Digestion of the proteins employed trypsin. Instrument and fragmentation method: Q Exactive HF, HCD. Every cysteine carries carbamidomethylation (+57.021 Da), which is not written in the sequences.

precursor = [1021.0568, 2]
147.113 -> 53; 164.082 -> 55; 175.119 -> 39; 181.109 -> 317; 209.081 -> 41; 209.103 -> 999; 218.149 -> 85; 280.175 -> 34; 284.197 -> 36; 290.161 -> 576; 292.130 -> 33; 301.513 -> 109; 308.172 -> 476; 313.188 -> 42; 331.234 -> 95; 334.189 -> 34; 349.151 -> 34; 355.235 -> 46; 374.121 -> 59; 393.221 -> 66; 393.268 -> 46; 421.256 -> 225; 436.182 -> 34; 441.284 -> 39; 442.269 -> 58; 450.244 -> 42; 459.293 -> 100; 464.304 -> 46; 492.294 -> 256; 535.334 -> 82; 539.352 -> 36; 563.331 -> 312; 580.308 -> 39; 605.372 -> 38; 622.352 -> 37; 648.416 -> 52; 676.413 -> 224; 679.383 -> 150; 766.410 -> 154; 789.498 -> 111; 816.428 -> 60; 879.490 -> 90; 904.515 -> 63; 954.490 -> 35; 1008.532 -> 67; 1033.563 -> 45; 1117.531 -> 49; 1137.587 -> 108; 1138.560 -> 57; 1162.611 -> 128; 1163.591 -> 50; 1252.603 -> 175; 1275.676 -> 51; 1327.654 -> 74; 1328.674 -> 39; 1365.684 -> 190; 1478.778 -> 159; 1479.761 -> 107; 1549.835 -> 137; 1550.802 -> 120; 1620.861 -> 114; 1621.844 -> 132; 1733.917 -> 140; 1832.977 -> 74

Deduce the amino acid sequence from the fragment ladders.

Neutral mass 2040.099 Da (precursor m/z 1021.0568, 2+).

We read the y series from the C-terminus, starting from water plus a proton (19.018):
y1 147.113: +128.095 = K
y2 218.149: +71.036 = A
y3 331.234: +113.085 = L/I
y4 459.293: +128.059 = Q
y5 622.352: +163.059 = Y
y6 679.383: +57.031 = G
y7 766.410: +87.027 = S
y8 879.490: +113.080 = L/I
y9 1008.532: +129.042 = E
y10 1137.587: +129.055 = E
y11 1252.603: +115.016 = D
y12 1365.684: +113.081 = L/I
y13 1478.778: +113.094 = L/I
y14 1549.835: +71.057 = A
y15 1620.861: +71.026 = A
Interval from the last y ion to the full peptide (MH+): 420.25 = a gap (residues unknown)

We read the b series from the N-terminus, starting from a proton (1.007):
b2 209.103: +208.096 = tentatively A + H, order unknown
b3 308.172: +99.069 = V
b4 421.256: +113.084 = L/I
b5 492.294: +71.038 = A
b6 563.331: +71.037 = A
b7 676.413: +113.082 = L/I
b8 789.498: +113.085 = L/I
b9 904.515: +115.017 = D
b10 1033.563: +129.048 = E
b11 1162.611: +129.048 = E
b12 1275.676: +113.065 = L/I

From these steps alone: (208.096 Da)VLAALLDEELSGYQLAK. Each L may be isoleucine.

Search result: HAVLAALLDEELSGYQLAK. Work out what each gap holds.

HA weighs 208.096, for the gap of 208.096.
The peptide's calculated mass is 2040.089 Da.

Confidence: secure
Marked peaks: y(1) (147.113); y(2) (218.149); y(3) (331.234); y(4) (459.293); y(5) (622.352); y(6) (679.383); y(7) (766.410); y(8) (879.490); y(9) (1008.532); y(10) (1137.587); y(11) (1252.603); y(12) (1365.684); y(13) (1478.778); y(14) (1549.835); y(15) (1620.861); y(16) (1733.917); y(17) (1832.977); b(2) (209.103); b(3) (308.172); b(4) (421.256); b(5) (492.294); b(6) (563.331); b(7) (676.413); b(8) (789.498); b(9) (904.515); b(10) (1033.563); b(11) (1162.611); b(12) (1275.676); y(4)-H2O (441.284); y(4)-NH3 (442.269); b(3)-H2O (290.161); a(2) (181.109); a(3) (280.175); a(6) (535.334); a(7) (648.416); int. AVL (284.197); int. YQ (292.130); int. QLA (313.188); int. GYQ (349.151); int. AVLA (355.235); int. DEE (374.121); int. SGYQ (436.182)